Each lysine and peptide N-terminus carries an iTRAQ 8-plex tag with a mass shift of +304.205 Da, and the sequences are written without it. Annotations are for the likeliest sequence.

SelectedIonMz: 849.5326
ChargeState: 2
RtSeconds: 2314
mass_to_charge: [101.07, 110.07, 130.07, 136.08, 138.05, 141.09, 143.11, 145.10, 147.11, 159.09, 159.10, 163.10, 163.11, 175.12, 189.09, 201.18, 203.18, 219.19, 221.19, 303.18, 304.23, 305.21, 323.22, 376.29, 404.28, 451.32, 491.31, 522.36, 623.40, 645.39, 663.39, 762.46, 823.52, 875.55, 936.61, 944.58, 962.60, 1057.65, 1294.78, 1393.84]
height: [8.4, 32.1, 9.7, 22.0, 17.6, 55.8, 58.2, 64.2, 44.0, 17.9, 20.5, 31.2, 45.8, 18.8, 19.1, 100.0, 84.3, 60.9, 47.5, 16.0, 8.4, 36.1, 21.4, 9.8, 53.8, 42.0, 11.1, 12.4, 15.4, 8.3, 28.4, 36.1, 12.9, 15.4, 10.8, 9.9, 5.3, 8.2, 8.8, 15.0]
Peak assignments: 451.32 is y1, 522.36 is y2, 623.40 is y3, 823.52 is y5, 936.61 is y6, 1294.78 is y10, 404.28 is b1, 491.31 is b2, 663.39 is b4, 762.46 is b5, 875.55 is b6, 645.39 is b4-H2O, 944.58 is b7-H2O, 1057.65 is b8-H2O, 376.29 is a1, 305.21 is tag ion
Candidate: VSTAVLSITAK
Assignment confidence: 99%
PTMs: only the fixed ones
Chemical formula: C62[13C]14H136N18[15N]2O22
Backbone bonds with an ion: 8 of 10
Measured neutral mass: 1697.051 Da
Stretches of unproven order: T3-A4, S7-I8

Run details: Sample details: organism: Mus musculus; strain: C57BL/6; material: circulating small extracellular vesicles from blood; extract: ultracentrifugation-purified small extracellular vesicles, tryptic peptides; diet: control diet and high fat diet samples mixed (iTRAQ). Enzymatic digestion was performed using trypsin. The instrument used was Q Exactive.